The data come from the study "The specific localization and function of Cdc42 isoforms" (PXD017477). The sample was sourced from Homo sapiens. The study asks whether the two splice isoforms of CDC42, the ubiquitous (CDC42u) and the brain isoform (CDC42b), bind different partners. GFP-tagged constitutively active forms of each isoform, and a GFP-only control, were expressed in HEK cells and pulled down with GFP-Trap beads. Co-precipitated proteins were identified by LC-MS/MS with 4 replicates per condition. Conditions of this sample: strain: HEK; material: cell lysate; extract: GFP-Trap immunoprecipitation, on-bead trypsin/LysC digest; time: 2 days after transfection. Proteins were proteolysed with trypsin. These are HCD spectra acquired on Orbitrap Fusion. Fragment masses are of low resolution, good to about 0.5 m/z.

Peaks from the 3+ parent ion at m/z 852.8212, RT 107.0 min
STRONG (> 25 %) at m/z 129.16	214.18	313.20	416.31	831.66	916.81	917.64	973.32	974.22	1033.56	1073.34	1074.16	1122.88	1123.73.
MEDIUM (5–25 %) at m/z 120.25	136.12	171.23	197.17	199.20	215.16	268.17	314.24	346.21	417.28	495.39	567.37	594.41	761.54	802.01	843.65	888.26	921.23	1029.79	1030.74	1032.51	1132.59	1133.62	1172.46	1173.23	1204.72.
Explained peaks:
y7	761.54
y10++ +KED	567.37
y11 +A	1204.72
y16++	831.66
y17++ +I	888.26
y18++ +G	916.81
y19++ +L	973.32
y20++ +I	1029.79
y21++ +S	1073.34
y22++ +V	1122.88
y23++ +V	1172.46
b2 +VN	214.18
b3 +V	313.20
y1-H2O	129.16
b2-NH3	197.17
b6-H2O	594.41
ID: VNVVSILGITGSVLAKEDGTLETLK
Certainty: 0.90
Calculated monoisotopic mass: 2555.4422 Da | Precursor error: -0.2 ppm | Share of listed intensity explained: 57% | Bond coverage: 11 of 24 | Protein: HEAT repeat-containing protein 3 (HEATR3, Q7Z4Q2) | Protein's organism: Homo sapiens | Neutral mass: 2555.442 Da